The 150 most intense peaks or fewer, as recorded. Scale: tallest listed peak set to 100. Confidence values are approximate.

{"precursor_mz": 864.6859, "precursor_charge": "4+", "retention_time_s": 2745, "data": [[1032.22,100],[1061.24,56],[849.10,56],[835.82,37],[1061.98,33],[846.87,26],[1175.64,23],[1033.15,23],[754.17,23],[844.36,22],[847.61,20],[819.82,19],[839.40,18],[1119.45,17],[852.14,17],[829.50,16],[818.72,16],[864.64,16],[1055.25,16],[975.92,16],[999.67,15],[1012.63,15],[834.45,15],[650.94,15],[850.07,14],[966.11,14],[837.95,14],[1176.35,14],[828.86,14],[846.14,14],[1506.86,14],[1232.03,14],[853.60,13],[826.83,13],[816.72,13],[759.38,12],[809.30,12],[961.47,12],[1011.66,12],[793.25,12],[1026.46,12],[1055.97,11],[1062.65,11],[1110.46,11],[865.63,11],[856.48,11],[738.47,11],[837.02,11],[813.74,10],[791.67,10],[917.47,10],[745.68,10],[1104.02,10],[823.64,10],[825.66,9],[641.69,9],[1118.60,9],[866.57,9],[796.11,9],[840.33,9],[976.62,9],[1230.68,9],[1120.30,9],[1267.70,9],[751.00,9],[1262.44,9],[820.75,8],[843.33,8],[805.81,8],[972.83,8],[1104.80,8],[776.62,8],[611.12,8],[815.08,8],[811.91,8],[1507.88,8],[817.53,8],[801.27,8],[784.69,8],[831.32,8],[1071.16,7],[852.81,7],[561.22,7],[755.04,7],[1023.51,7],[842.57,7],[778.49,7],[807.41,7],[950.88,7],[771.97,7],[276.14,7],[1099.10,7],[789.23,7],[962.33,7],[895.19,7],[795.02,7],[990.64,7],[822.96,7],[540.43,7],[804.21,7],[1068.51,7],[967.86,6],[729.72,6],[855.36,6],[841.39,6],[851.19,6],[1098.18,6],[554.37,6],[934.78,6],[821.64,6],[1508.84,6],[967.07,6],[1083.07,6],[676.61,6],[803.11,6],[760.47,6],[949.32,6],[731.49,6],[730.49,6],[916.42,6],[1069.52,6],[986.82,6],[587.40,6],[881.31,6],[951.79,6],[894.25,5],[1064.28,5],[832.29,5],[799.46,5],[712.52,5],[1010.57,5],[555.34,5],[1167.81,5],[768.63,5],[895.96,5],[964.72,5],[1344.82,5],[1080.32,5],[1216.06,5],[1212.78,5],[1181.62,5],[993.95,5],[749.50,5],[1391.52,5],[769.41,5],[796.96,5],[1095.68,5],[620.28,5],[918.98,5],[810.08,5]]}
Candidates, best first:
1. M(+15.99)KSPFYSHLITLTNHYPFTLDEKDATIEK - 98%
PTMs: oxidation on M1; Chemical formula: C158H239N37O48S; Mass error: +0.8 ppm; Intensity explained: 23%; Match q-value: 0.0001; From protein: Lipoteichoic acid synthase (ltaS, Q99VQ4); Location: 402-430; Species: Staphylococcus aureus
Peak assignments:
| m/z | ion |
|---|---|
| 561.22 | y_5 |
| 1506.86 | y_13 |
| 754.17 | y_13++ |
| 835.82 | y_14++ |
| 961.47 | y_16++ |
| 1011.66 | y_17++ |
| 1118.60 | y_19++ |
| 1232.03 | y_21++ |
| 999.67 | y_25+++ |
| 1032.22 | y_26+++ |
| 611.12 | b_10++ |
| 825.66 | b_14++ |
| 650.94 | b_16+++ |
| 839.40 | b_7-H2O |
| 1061.24 | y_27+++ or b_27+++ |
| 1262.44 | b_21++ or y_11 |
| 840.33 | b_7-H2O 13C |
| 1507.88 | y_13 13C |

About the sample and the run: The sample was taken from Staphylococcus aureus. Recorded for this sample: genotype: wild type; treatment: albumin bait; extract: albumin pull-down. The digestion used trypsin. Mass spectrometer: LTQ Orbitrap Elite. Fragmentation method: CID. Fragments were measured at unit resolution, so match them within 0.5 m/z.